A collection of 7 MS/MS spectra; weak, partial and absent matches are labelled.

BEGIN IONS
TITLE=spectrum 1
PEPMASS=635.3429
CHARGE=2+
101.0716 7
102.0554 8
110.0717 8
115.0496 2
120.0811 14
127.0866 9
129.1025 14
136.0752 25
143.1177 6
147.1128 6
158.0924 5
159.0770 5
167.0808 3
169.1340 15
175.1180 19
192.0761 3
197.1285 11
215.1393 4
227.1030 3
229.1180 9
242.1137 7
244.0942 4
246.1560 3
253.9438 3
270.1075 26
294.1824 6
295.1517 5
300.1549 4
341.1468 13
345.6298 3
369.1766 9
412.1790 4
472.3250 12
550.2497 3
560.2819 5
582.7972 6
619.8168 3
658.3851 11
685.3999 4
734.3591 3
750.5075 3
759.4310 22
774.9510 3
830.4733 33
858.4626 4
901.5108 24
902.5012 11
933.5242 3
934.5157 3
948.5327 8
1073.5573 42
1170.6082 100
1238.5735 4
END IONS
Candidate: VPD[Carbamidomethyl]AATADALIR [high]
Labelled peaks: 175.1180 is y(1)+, 472.3250 is y(4)+, 658.3851 is y(6)+, 759.4310 is y(7)+, 830.4733 is y(8)+, 901.5108 is y(9)+, 1073.5573 is y(10)+, 1170.6082 is y(11)+, 197.1285 is b(2)+, 369.1766 is b(3)+, 158.0924 is y(1)-NH3+, 169.1340 is a(2)+, 242.1137 is int(PD[Carbamidomethyl]-CO), 244.0942 is int(D[Carbamidomethyl]A), 270.1075 is int(PD[Carbamidomethyl]), 300.1549 is int(DAL), 341.1468 is int(PD[Carbamidomethyl]A), 412.1790 is int(PD[Carbamidomethyl]AA)

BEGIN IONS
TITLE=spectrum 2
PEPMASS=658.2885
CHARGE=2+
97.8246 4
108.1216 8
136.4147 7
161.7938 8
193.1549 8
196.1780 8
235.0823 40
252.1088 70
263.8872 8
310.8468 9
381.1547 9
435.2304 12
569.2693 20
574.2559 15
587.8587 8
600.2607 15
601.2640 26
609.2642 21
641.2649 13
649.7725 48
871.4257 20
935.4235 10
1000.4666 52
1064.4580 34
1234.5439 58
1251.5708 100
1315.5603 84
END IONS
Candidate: NHEE[Carbamidomethyl]EM[Oxidation]NALR [very low] / NHEEE[Carbamidomethyl]M[Oxidation]NALR [very low]
Labelled peaks (best match): 935.4235 is y(7)+, 1064.4580 is y(8)+, 601.2640 is y(9)++, 252.1088 is b(2)+, 381.1547 is b(3)+, 871.4257 is y(7)-CH4SO+, 1000.4666 is y(8)-CH4SO+, 569.2693 is y(9)-CH4SO++, 235.0823 is b(2)-NH3+, 649.7725 is prec-NH3++, 1315.5603 is prec+

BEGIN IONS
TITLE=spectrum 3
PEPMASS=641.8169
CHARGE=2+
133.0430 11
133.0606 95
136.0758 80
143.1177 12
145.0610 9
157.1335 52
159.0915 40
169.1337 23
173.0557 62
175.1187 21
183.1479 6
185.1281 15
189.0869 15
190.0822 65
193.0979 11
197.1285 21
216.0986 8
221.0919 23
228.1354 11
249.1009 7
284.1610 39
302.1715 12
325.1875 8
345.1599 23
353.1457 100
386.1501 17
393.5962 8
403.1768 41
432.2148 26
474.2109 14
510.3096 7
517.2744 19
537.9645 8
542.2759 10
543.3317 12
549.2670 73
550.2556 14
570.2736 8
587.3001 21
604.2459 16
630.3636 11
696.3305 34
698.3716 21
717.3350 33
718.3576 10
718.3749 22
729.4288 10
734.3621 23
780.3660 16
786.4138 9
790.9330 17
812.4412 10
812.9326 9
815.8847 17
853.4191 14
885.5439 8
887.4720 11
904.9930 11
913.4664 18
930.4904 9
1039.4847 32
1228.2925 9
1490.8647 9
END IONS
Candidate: AIC[Carbamidomethyl]AK[Carbamyl]FPVYGN [high]
Labelled peaks: 133.0606 is y(1)+, 190.0822 is y(2)+, 353.1457 is y(3)+, 549.2670 is y(5)+, 696.3305 is y(6)+, 185.1281 is b(2)+, 345.1599 is b(3)+, 587.3001 is b(5)+, 734.3621 is b(6)+, 930.4904 is b(8)+, 173.0557 is y(2)-NH3+, 570.2736 is b(5)-NH3+, 717.3350 is b(6)-NH3+, 913.4664 is b(8)-NH3+, 157.1335 is a(2)+, 169.1337 is int(PV-CO), 193.0979 is int(YG-CO), 197.1285 is int(PV), 221.0919 is int(YG), 403.1768 is int(C[Carbamidomethyl]AK[Carbamyl]), 133.0430 is C(cam) immonium, 136.0758 is Y immonium

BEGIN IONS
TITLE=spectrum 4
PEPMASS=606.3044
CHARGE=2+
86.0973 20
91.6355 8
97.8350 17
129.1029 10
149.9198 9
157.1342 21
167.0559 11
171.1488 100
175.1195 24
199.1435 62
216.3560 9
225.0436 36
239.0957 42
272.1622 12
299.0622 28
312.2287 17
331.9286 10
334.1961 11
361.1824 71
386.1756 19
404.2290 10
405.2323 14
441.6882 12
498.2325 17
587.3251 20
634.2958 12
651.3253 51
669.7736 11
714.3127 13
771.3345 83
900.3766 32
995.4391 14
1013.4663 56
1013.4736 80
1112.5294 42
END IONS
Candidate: VVLEGHTDE[Carbamidomethyl]R [moderate]
Labelled peaks: 175.1195 is y(1)+, 361.1824 is y(2)+, 714.3127 is y(5)+, 771.3345 is y(6)+, 386.1756 is y(6)++, 900.3766 is y(7)+, 1013.4663 is y(8)+, 1112.5294 is y(9)+, 199.1435 is b(2)+, 312.2287 is b(3)+, 441.6882 is y(7)-H2O++, 995.4391 is y(8)-H2O+, 498.2325 is y(8)-H2O++, 171.1488 is a(2)+, 86.0973 is L/I immonium

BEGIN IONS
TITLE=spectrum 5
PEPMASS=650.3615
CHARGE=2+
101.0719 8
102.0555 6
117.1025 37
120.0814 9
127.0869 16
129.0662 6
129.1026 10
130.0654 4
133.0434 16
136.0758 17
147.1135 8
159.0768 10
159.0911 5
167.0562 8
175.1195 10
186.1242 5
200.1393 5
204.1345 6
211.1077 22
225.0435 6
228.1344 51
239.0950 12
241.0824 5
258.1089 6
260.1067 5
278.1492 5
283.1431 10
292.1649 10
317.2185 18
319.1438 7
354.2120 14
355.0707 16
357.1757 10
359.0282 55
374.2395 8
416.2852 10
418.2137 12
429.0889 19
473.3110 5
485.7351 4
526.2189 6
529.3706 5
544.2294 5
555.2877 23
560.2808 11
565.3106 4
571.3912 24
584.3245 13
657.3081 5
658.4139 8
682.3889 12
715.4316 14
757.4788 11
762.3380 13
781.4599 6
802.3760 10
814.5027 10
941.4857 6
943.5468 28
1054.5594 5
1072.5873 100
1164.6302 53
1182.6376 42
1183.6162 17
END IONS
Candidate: VQEEVE[Carbamidomethyl]IVGIK [low] / VQEE[Carbamidomethyl]VEIVGIK [very low]
Labelled peaks (best match): 147.1135 is y(1)+, 317.2185 is y(3)+, 416.2852 is y(4)+, 529.3706 is y(5)+, 715.4316 is y(6)+, 814.5027 is y(7)+, 943.5468 is y(8)+, 1072.5873 is y(9)+, 228.1344 is b(2)+, 357.1757 is b(3)+, 129.1026 is y(1)-H2O+, 1182.6376 is y(10)-H2O+, 1183.6162 is y(10)-NH3+, 211.1077 is b(2)-NH3+, 200.1393 is a(2)+, 101.0719 is Q immonium, 102.0555 is E immonium

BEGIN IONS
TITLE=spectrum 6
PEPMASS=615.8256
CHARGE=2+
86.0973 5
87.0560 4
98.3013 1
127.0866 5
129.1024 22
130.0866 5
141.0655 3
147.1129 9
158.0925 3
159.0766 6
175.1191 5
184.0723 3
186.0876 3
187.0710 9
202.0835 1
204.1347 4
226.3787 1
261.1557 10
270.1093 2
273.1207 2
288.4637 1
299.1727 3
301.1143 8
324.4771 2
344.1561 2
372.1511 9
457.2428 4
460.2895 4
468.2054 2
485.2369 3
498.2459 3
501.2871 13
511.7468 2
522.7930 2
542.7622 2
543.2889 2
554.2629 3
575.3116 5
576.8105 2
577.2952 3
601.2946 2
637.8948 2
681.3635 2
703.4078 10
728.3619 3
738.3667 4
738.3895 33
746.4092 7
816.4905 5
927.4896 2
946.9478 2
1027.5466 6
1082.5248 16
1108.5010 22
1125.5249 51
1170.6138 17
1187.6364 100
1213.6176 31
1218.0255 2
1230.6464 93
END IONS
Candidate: GENALK[Carbamyl]DAKNK [moderate] / GENALKDAK[Carbamyl]NK [very low]
Labelled peaks (best match): 147.1129 is y(1)+, 261.1557 is y(2)+, 460.2895 is y(4)+, 575.3116 is y(5)+, 746.4092 is y(6)+, 522.7930 is y(9)++, 187.0710 is b(2)+, 301.1143 is b(3)+, 372.1511 is b(4)+, 485.2369 is b(5)+, 129.1024 is y(1)-H2O+, 130.0866 is y(1)-NH3+, 1027.5466 is y(9)-NH3+, 468.2054 is b(5)-NH3+, 159.0766 is a(2)+, 273.1207 is a(3)+, 344.1561 is a(4)+, 457.2428 is a(5)+, 1230.6464 is prec+, 86.0973 is L/I immonium, 87.0560 is N immonium

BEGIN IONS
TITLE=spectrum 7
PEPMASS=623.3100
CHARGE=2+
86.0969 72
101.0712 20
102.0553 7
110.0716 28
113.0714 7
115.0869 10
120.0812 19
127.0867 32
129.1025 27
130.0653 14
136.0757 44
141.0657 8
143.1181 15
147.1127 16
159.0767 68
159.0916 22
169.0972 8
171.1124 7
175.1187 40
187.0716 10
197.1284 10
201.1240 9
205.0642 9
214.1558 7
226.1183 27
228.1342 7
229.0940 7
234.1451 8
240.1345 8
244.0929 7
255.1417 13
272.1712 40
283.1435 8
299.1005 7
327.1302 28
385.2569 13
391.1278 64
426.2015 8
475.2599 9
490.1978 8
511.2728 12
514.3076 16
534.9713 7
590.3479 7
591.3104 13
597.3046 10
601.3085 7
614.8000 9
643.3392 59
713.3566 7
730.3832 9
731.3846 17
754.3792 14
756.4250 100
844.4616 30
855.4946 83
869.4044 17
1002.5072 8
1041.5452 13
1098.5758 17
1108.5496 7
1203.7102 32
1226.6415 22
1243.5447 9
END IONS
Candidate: M[Oxidation]GE[Carbamidomethyl]VLEEIPR [moderate]
Labelled peaks: 175.1187 is y(1)+, 272.1712 is y(2)+, 385.2569 is y(3)+, 643.3392 is y(5)+, 756.4250 is y(6)+, 855.4946 is y(7)+, 1041.5452 is y(8)+, 1098.5758 is y(9)+, 205.0642 is b(2)+, 391.1278 is b(3)+, 490.1978 is b(4)+, 255.1417 is y(2)-NH3+, 141.0657 is b(2)-CH4SO+, 327.1302 is b(3)-CH4SO+, 426.2015 is b(4)-CH4SO+, 591.3104 is prec-CH4SO++, 614.8000 is prec-NH3++, 244.0929 is int(GE[Carbamidomethyl]), 86.0969 is L/I immonium, 102.0553 is E immonium

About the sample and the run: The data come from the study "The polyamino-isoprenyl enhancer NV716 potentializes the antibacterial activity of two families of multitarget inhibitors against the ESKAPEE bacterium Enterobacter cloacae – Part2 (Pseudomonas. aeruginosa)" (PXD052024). The sample originates from Pseudomonas aeruginosa BWHPSA046. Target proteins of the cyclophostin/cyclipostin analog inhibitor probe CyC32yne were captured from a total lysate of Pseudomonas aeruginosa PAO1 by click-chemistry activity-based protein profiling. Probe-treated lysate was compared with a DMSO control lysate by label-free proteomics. The proteins underwent trypsin digestion. Data were collected on Q Exactive Plus. Multiply charged fragments may be listed at their singly charged m/z, since the data were charge-deconvoluted.